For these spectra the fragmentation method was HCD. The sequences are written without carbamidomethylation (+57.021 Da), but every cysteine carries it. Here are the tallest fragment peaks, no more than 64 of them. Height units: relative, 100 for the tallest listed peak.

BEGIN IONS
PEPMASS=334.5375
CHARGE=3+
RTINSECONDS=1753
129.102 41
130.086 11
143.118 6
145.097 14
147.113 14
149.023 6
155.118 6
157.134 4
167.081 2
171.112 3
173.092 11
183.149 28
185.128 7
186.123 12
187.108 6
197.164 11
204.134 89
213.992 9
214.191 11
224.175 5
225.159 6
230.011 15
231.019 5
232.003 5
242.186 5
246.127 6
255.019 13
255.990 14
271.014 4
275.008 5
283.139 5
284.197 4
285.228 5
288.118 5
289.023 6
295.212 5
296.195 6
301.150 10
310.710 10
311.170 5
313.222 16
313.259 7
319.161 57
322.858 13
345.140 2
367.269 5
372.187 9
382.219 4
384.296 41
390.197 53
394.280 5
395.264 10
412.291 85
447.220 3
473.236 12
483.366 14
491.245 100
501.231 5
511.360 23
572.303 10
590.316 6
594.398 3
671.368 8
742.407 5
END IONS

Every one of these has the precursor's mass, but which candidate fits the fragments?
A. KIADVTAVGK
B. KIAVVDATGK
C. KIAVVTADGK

C
Totals of matched b and y ions: 4 for A, 9 for B and 11 for C.

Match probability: 0.99
Fragment assignments:
y1-H2O	129.10
y1-NH3	130.09
int AV-CO	143.12
int TA-CO	145.10
y1	147.11
int IA-CO	157.13
int AV	171.11
int TA	173.09
int IA	185.13
y2-H2O	186.12
y2-NH3	187.11
y2	204.13
a2	214.19
b2-H2O	224.18
b2-NH3	225.16
b2	242.19
y5^2+	246.13
int IAV	284.20
a3	285.23
int TAD	288.12
b3-H2O	295.21
b3-NH3	296.20
y3-H2O	301.15
b3	313.22
y3	319.16
int TADG	345.14
y4-H2O	372.19
a4	384.30
y4	390.20
b4-H2O	394.28
b4-NH3	395.26
b4	412.29
y5-H2O	473.24
a5	483.37
y5	491.25
b5	511.36
y6-H2O	572.30
y6	590.32
b6-H2O	594.40
y7-H2O	671.37
y8-H2O	742.41